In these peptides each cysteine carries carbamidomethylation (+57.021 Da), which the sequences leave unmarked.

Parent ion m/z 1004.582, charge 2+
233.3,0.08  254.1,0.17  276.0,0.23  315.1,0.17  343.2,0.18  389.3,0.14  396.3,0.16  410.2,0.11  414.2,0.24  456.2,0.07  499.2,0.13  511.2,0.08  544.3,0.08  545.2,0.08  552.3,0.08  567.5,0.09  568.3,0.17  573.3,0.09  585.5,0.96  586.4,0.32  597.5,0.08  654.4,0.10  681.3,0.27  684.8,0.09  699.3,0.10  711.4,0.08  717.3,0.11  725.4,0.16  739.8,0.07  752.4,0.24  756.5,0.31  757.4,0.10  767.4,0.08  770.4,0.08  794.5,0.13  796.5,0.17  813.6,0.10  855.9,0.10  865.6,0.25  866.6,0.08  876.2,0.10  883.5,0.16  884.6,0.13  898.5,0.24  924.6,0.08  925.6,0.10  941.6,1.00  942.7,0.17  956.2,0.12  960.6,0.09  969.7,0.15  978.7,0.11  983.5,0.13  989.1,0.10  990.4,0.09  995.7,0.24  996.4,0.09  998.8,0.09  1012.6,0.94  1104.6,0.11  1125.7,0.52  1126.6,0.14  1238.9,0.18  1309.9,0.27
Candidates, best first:
1) ATVAAGDLALIAGQK[Carbamyl]PVITR [90%]
Modifications: carbamylation on K15
Formula: C88H154N26O27
Calculated monoisotopic mass: 2007.1477 Da
Share of listed intensity explained: 63%
Bond coverage: 11 of 19
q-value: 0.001
Taxon: Methylorubrum extorquens
Observed mass: 2007.149 Da
Peak identities:
941.6 y8
585.5 y5
1012.6 y9
1125.7 y10
586.4 y5 isotope
756.5 y6
681.3 b8-H2O
1309.9 y12
865.6 b10-H2O
414.2 b5
752.4 b9-H2O
995.7 precursor-H2O++
1238.9 y11
343.2 b4
568.3 b7-H2O
942.7 y8 isotope
396.3 b5-H2O
883.5 b10
1126.6 y10 isotope
389.3 y3
884.6 y7
699.3 b8
757.4 y6 isotope
770.4 b9
924.6 y8-NH3

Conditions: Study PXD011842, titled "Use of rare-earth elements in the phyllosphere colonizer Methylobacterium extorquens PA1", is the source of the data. The origin of the sample is Methylorubrum extorquens PA1. Recorded for this sample: strain: PA1; material: bacterial cells. Protease used: trypsin. For these measurements the instrument was Orbitrap Fusion and fragmentation was done by HCD. The fragment scans are low resolution (about ±0.5 m/z).